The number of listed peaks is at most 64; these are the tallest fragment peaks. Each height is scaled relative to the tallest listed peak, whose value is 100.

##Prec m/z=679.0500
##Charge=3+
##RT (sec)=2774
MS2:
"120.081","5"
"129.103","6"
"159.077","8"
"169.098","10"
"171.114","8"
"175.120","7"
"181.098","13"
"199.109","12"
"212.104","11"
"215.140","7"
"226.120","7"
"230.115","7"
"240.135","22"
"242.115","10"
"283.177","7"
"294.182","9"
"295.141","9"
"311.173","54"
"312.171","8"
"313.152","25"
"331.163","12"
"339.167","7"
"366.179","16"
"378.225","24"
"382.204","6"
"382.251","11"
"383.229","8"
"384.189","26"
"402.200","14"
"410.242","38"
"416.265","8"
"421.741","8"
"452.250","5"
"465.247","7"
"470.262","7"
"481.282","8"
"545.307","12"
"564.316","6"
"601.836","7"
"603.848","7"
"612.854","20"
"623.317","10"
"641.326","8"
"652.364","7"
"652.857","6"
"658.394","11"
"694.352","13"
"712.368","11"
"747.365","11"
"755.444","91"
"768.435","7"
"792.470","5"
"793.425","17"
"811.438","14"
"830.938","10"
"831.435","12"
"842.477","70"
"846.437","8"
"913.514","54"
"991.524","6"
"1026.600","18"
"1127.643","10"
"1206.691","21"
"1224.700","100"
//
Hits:
1. ASATAPAAAVPTLASPLEQLR (confidence 99%)
Theoretical neutral mass: 2034.1110 Da; Error: +8.5 ppm; Intensity explained: 80%; Order not fixed by the main ion series: A1-S2, P6-A8, Q19-L20
Marked peaks: 1224.700 -> y11 | 755.444 -> y6 | 842.477 -> y7 | 311.173 -> int(APAA) | 913.514 -> y8 | 410.242 -> int(PAAAV) | 384.189 -> b5-H2O | 313.152 -> b4-H2O | 378.225 -> y6++ | 240.135 -> int(APA) | 1206.691 -> y11-H2O | 612.854 -> y11++ | 1026.600 -> y9 | 793.425 -> b10-H2O | 811.438 -> b10 | 402.200 -> b5 | 694.352 -> b9-H2O | 181.098 -> int(PT-H2O) | 199.109 -> int(PT) | 545.307 -> y4 | 331.163 -> b4 | 212.104 -> b3-H2O | 658.394 -> y5 | 712.368 -> b9 | 1127.643 -> y10 | 623.317 -> b8-H2O | 169.098 -> int(AP) | 159.077 -> b2 | 171.114 -> int(AV) | 416.265 -> y3 | 641.326 -> b8 | 383.229 -> int(PTLA) | 421.741 -> y7++ | 215.140 -> int(TL) | 470.262 -> int(PTLAS) | 230.115 -> b3 | 603.848 -> y11-H2O++ | 175.120 -> y1 | 991.524 -> b12-H2O

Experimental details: Organism: Homo sapiens. Cleavage enzyme: trypsin. Fragmentation: HCD.